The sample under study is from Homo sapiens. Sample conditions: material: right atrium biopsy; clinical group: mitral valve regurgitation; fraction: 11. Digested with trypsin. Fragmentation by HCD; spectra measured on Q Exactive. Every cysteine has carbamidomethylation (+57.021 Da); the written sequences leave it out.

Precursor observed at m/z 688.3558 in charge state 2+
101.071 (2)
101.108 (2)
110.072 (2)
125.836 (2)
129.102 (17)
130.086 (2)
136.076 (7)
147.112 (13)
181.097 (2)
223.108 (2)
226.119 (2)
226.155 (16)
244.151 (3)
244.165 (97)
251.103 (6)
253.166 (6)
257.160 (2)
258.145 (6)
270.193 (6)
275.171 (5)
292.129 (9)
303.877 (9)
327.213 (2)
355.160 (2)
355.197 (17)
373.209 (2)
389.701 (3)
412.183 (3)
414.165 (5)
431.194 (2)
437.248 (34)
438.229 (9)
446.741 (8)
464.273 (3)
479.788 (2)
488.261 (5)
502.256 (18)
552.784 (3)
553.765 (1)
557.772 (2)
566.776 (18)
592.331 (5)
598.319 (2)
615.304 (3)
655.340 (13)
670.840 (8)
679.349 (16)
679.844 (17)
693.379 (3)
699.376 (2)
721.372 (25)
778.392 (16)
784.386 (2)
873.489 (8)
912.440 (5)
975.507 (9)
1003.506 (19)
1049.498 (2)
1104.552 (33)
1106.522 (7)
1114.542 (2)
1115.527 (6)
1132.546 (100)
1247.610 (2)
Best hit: LRGHGAEGPQEPK
Estimated confidence: confident
Modifications: none
Matched intensity: 80%
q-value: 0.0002
Taxon: Homo sapiens
Precursor neutral mass: 1374.697 Da
Order taken from the database: L1-R2, G5-A6
Peak labels: {"101.071": "imm Q", "101.108": "imm K", "110.072": "imm H", "129.102": "y1-H2O", "130.086": "y1-NH3", "147.112": "y1", "226.119": "internal-PQ", "226.155": "y2-H2O", "244.165": "y2", "253.166": "b2-NH3", "270.193": "b2", "327.213": "b3", "355.160": "internal-PQE", "355.197": "y3-H2O", "373.209": "y3", "389.701": "b8++", "412.183": "internal-EGPQ", "438.229": "b9++", "464.273": "b4", "502.256": "b10++", "553.765": "y11++", "557.772": "b11-H2O++", "566.776": "b11++", "592.331": "b6", "598.319": "y5", "615.304": "b12++", "655.340": "y6", "679.349": "precursor-H2O++", "679.844": "precursor-NH3++", "693.379": "a7", "721.372": "b7", "778.392": "b8", "784.386": "y7", "912.440": "y9", "975.507": "a10", "1003.506": "b10", "1049.498": "y10", "1104.552": "a11", "1106.522": "y11", "1114.542": "b11-H2O", "1115.527": "b11-NH3", "1132.546": "b11"}